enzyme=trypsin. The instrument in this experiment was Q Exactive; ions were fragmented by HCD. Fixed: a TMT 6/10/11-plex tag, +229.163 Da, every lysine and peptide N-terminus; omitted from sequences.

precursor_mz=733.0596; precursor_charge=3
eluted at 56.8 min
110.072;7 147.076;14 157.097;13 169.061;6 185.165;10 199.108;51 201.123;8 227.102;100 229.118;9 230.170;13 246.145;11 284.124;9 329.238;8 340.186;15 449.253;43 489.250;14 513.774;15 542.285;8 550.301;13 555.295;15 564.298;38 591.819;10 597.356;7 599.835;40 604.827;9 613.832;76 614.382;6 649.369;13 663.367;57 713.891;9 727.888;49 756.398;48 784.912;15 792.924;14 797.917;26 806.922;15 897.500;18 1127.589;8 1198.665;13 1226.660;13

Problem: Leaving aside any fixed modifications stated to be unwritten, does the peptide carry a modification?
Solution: No modifications to list.

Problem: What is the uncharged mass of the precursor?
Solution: 2196.157 Da, found by subtracting 1.00728 from the m/z and multiplying the difference by 3.

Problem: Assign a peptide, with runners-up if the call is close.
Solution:
1) VERPADETVVEGTPEIVGA | 0.99

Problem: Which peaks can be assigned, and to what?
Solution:
y2	147.076
y3	246.145
b1	329.238
b3	614.382
b6	897.500
b6++	449.253
b7++	513.774
b8	1127.589
b8++	564.298
b9	1226.660
b9++	613.832
b10++	663.367
b11++	727.888
b12++	756.398
b13++	806.922
b3-NH3	597.356
b8-H2O++	555.295
b9-H2O++	604.827
b13-H2O++	797.917
a9	1198.665
internal VG	157.097
internal TP	199.108
internal TV	201.123
internal PE	227.102
internal VE	229.118
internal PAD	284.124
internal PEI	340.186
intact tag	230.170

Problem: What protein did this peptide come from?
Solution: Small ribosomal subunit protein eS1 (KIW84_046421, A0A9D5AY71, Pisum sativum), residues 280 to 298.

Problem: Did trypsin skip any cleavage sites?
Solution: No, none.

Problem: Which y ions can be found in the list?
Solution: y2 and y3.